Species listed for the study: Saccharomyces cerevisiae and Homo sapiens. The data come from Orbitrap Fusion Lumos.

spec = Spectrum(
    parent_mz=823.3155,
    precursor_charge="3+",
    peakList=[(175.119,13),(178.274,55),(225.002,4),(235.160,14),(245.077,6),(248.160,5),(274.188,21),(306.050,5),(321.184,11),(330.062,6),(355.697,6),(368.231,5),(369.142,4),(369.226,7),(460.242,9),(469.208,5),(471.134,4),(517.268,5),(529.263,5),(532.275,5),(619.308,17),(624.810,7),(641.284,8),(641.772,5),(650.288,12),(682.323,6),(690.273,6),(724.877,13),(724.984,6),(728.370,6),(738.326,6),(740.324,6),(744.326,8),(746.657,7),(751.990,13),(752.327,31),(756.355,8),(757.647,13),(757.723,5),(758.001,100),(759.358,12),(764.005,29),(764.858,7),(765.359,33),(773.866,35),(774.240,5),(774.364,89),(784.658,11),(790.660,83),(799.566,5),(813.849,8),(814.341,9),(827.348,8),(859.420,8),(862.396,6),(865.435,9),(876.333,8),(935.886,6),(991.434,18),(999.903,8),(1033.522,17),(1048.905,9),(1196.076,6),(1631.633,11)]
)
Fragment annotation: prec-H3PO4^3+ 790.66; y2 274.19; y8 991.43; y5 619.31; b3^2+ 235.16; y1 175.12; b5^2+ 321.18; b17-H3PO4^2+ 1048.91; b14-H3PO4^2+ 876.33; b11-H3PO4^2+ 690.27; b6-H3PO4^2+ 355.70; y7 862.40; y4 532.28; b7^2+ 469.21
Candidate: RRRGDS[Phospho]ES[Phospho]EEDEQDSEEVR (0.99)
Calculated mass: 2466.9286 Da